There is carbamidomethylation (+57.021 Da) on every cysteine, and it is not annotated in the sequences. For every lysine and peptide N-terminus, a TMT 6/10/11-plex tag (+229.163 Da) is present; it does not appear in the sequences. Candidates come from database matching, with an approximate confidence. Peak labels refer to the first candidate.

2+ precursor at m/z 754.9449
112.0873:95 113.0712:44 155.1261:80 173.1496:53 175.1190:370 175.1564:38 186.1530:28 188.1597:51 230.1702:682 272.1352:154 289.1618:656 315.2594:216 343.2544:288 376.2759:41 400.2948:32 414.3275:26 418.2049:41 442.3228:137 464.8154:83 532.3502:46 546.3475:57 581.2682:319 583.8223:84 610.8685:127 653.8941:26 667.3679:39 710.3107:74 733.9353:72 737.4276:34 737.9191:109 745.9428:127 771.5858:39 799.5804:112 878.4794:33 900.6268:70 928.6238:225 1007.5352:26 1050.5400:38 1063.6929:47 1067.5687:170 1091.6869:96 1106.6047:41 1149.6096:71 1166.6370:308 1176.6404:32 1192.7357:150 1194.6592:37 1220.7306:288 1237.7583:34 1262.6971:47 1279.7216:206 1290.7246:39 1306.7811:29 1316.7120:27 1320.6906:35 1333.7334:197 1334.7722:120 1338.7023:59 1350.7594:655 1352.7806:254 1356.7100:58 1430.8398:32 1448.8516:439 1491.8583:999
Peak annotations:
175.1190  y1+ +R
289.1618  y2+ +N
418.2049  y3+ +E
581.2682  y4+ +Y
710.3107  y5+ +E
1067.5687  y6+ +K
1166.6370  y7+ +V
583.8223  y7++
343.2544  b1+ +I
442.3228  b2+ +V
799.5804  b3+ +K
928.6238  b4+ +E
464.8154  b4++
1091.6869  b5+ +Y
546.3475  b5++
1220.7306  b6+ +E
610.8685  b6++
1334.7722  b7+ +N
272.1352  y2-NH3+
1050.5400  y6-NH3+
1149.6096  y7-NH3+
315.2594  a1+
414.3275  a2+
771.5858  a3+
900.6268  a4+
1063.6929  a5+
1192.7357  a6+
1306.7811  a7+
745.9428  parent-H2O++
112.0873  immonium R-NH3
230.1702  cleaved tag
Likeliest peptide: IVKEYENR
How sure: 99%
Mods: only the fixed ones; Calculated monoisotopic mass: 1507.8764 Da; Share of listed intensity explained: 57%; Backbone bonds with an ion: 7 of 7; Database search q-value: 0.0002; Protein's organism: Staphylococcus aureus

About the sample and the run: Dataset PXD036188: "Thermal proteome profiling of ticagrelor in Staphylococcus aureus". Species of origin: Staphylococcus aureus. The sample: tmt mix: ticagrelor doses and temperatures (2D thermal proteome profiling). Protease: trypsin. Analysis was carried out on Q Exactive.